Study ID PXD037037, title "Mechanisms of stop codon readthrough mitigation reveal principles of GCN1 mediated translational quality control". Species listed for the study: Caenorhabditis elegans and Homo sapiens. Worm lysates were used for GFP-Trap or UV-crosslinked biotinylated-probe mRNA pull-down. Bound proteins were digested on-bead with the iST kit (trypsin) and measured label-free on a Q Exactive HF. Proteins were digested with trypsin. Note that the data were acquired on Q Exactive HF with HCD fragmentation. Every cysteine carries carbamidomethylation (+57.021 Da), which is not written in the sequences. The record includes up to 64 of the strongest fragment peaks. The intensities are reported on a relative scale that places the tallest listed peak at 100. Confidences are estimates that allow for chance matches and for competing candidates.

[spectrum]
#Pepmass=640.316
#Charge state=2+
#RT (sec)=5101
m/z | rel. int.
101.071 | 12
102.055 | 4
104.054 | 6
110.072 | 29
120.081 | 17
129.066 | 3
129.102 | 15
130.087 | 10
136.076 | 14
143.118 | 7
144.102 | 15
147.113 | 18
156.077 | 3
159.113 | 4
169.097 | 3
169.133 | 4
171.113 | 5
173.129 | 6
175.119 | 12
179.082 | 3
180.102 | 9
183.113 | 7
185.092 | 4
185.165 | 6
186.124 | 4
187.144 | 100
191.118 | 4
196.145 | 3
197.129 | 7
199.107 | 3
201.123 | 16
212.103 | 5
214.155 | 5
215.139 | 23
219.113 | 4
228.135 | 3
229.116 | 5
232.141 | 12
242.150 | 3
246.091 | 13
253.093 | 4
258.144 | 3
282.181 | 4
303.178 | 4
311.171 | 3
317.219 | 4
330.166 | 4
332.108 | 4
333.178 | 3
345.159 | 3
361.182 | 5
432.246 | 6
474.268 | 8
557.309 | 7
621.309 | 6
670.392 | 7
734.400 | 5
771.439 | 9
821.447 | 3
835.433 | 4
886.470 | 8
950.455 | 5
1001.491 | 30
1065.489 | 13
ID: TLDDTLM(ox)IEGR [secure]
Chemical formula: C52H90N14O21S; Intensity explained: 46%; Cleavages seen: 8 of 10; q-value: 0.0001; Protein match: SHSP domain-containing protein (hsp-43, B0M0L8)
Marked peaks: 102.055 -> immonium E, 104.054 -> immonium M, 175.119 -> y1, 187.144 -> a2, 197.129 -> b2-H2O, 215.139 -> b2, 232.141 -> y2, 330.166 -> b3, 332.108 -> int(DDT), 361.182 -> y3, 474.268 -> y4, 557.309 -> y5-CH4SO, 621.309 -> y5, 670.392 -> y6-CH4SO, 771.439 -> y7-CH4SO, 835.433 -> y7, 950.455 -> y8, 1001.491 -> y9-CH4SO, 1065.489 -> y9